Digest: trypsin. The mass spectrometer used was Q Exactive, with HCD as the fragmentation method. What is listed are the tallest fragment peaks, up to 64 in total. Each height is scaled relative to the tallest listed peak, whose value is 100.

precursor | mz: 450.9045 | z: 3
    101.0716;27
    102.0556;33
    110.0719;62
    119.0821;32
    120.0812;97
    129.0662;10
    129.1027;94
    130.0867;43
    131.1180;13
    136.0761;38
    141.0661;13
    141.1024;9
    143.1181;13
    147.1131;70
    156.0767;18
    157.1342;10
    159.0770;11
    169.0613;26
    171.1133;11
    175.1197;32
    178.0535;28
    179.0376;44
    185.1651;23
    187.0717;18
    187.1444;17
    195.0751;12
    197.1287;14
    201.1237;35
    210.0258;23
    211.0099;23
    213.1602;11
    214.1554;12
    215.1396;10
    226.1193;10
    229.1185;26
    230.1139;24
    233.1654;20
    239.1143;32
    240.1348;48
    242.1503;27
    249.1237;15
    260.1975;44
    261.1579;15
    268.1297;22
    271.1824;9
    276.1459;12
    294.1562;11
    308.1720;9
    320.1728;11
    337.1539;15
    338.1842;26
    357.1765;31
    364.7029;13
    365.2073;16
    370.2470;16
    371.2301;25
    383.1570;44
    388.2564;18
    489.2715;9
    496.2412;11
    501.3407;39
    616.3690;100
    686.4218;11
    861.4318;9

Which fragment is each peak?
y1 +K at 147.11; y2 +N at 261.16; y4 +DL at 489.27; y7 +DEK at 861.43; b2 +TQ at 230.11; y1-H2O at 129.10; y1-NH3 at 130.09; y6-H2O 2+ at 364.70; y8-NH3 2+ at 496.24; imm(Q) at 101.07; imm(E) at 102.06; imm(F) at 120.08

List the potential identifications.
TQLFDEKDLNK
Match probability: 85%
Close rivals: NKDTVFEEQIK (confidence 5%)
More than one peptide fits the precursor and some of the fragments.

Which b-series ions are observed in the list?
b2.

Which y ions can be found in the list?
y1, y2, y4 and y7.